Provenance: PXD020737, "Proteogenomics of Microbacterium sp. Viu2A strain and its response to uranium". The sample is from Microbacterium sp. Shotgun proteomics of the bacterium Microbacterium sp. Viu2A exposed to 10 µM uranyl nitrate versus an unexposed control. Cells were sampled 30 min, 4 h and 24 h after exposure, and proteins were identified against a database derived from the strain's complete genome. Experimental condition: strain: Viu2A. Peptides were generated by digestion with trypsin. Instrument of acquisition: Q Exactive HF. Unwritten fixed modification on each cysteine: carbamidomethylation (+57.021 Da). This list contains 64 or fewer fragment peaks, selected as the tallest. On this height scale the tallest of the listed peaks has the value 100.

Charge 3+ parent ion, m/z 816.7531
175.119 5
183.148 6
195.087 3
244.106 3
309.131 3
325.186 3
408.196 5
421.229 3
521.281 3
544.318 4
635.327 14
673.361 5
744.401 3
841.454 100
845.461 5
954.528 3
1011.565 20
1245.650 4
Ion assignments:
- 175.119: y1
- 544.318: y5
- 673.361: y6
- 744.401: y7
- 841.454: y8
- 421.229: y8++
- 954.528: y9
- 1011.565: y10
- 1245.650: y12
- 195.087: b2
- 309.131: b3
- 408.196: b4
- 521.281: b5
- 635.327: b6
- 845.461: b8
- 244.106: int(GW)
- 325.186: int(LNP)
Best candidate: GHNVLNPIGWDSFGLPAENAAIR
Match probability: 99%
Alternative assignments: none close
Elemental formula: C110H166N32O32
Calculated mass: 2447.2346 Da
Precursor error: +1.2 ppm
Explained intensity: 97%
Cleavages seen: 14 of 22
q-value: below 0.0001
Source protein: Leucine--tRNA ligase (leuS, A0A4Y4B777)
Position in protein: 86-108
Precursor neutral mass: 2447.237 Da
Residues whose order the peaks leave open: G1-H2, P7-I8, G9-D11, S12-F13, N19-I22